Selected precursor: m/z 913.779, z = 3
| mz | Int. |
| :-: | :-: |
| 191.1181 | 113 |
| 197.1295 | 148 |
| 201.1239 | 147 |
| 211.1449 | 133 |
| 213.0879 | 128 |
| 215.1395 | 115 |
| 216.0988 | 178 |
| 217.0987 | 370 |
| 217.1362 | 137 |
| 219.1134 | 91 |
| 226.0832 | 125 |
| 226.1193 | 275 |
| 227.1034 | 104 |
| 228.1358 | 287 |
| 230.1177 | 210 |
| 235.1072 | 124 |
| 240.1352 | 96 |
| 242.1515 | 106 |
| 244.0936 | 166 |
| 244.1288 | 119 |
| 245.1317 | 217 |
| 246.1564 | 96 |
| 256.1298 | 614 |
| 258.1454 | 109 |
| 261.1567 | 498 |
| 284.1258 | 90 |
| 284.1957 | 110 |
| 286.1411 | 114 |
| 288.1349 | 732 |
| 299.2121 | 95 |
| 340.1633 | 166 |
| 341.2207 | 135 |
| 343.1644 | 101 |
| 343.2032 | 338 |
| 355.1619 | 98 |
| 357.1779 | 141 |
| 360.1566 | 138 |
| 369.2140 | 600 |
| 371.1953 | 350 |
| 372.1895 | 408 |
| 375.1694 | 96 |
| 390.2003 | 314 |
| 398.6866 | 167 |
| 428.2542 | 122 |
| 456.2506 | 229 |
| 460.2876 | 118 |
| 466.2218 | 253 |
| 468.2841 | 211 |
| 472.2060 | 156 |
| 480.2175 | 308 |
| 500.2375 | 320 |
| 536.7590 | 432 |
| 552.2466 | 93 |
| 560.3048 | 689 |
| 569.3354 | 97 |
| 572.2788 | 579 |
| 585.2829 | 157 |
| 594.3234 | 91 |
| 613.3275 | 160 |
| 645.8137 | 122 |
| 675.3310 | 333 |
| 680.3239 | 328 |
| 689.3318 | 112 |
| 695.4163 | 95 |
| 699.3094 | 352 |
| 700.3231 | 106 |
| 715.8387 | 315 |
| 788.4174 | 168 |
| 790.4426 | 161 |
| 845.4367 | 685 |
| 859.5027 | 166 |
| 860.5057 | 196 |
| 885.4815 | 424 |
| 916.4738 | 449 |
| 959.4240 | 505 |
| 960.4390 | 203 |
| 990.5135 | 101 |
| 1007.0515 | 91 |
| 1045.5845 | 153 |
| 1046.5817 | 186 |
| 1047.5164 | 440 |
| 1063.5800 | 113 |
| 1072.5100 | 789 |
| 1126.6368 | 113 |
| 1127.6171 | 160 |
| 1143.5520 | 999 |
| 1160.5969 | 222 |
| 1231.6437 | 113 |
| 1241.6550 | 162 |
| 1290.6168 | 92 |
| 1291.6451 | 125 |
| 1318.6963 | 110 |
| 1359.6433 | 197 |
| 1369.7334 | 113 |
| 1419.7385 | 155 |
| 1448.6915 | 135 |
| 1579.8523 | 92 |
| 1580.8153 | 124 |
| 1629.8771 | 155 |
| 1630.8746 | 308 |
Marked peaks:
m/z 261.16: y(2) +NK
m/z 390.20: y(3) +E
m/z 560.30: y(5) +GI
m/z 675.33: y(6) +D
m/z 788.42: y(7) +L
m/z 845.44: y(8) +G
m/z 916.47: y(9) +A
m/z 1047.52: y(10) +M
m/z 1160.60: y(11) +L
m/z 1291.65: y(12) +M
m/z 245.13: b(2) +FP
m/z 360.16: b(3) +D
m/z 699.31: b(7)
m/z 959.42: b(9) +PY
m/z 1072.51: b(10) +L
m/z 1143.55: b(11) +A
m/z 1290.62: b(12) +F
m/z 1448.69: b(14) +SA
m/z 244.13: y(2)-17
m/z 372.19: y(3)-18
m/z 1359.64: b(13)-18
m/z 217.14: a(2)
m/z 226.12: int. PGA
m/z 242.15: int. AGL
m/z 286.14: int. GLD
m/z 340.16: int. PGAN
m/z 343.16: int. GLDG
m/z 357.18: int. IEN
m/z 375.17: int. NPY
m/z 552.25: int. PDPGAN
Peptide: FPDPGANPYLAFSAMLMAGLDGIENK [moderate]; alternatively PFDPGANPYLAFSAMLMAGLDGIENK [very weak]
The peaks leave doubt about the order of one residue pair.

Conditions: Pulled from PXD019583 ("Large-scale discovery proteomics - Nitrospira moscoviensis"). The sample material stems from Nitrospira moscoviensis. Sample details: strain: M-1; genome: NZ_CP011801.1; material: cells; medium: NOB mineral salts medium with nitrite; setting: membrane bioreactor, steady state; extract: membrane protein fraction (DDM solubilised). Digestion was done with trypsin. Note that the instrument was Q Exactive.